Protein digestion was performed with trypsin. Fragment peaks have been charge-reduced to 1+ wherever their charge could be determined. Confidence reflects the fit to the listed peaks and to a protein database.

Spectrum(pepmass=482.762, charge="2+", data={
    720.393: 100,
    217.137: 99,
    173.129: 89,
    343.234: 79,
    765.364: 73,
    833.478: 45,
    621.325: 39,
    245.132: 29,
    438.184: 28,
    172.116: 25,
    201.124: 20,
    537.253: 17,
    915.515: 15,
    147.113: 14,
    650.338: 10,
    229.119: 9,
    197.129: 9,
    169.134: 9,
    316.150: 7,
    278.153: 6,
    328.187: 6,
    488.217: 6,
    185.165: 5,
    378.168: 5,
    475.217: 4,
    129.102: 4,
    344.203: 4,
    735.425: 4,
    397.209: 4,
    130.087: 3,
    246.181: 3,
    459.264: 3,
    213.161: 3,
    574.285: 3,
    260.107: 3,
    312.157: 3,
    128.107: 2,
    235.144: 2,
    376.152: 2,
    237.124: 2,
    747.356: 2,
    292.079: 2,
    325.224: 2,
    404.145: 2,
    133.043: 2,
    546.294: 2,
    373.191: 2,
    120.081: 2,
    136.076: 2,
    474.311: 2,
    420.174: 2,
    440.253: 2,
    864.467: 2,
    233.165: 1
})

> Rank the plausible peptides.
MLVYDPVK
Chance of being right: 99%
Not ruled out: -

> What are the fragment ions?
147.113,y(1)+
246.181,y(2)+
343.234,y(3)+
621.325,y(5)+
720.393,y(6)+
833.478,y(7)+
245.132,b(2)+
344.203,b(3)+
129.102,y(1)-H2O+
130.087,y(1)-NH3+
325.224,y(3)-H2O+
440.253,y(4)-H2O+
217.137,a(2)+
169.134,internal PV-CO
185.165,internal LV-CO
197.129,internal PV
213.161,internal LV
312.157,internal DPV
376.152,internal YDP
378.168,internal VYD
475.217,internal VYDP
136.076,immonium Y

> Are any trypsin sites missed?
Count: 0.

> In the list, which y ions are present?
y1, y2, y3, y5, y6 and y7.

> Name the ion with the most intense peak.
m/z 720.393 corresponds to y(6)+, i.e. the last 6 residues (VYDPVK), charge 1+.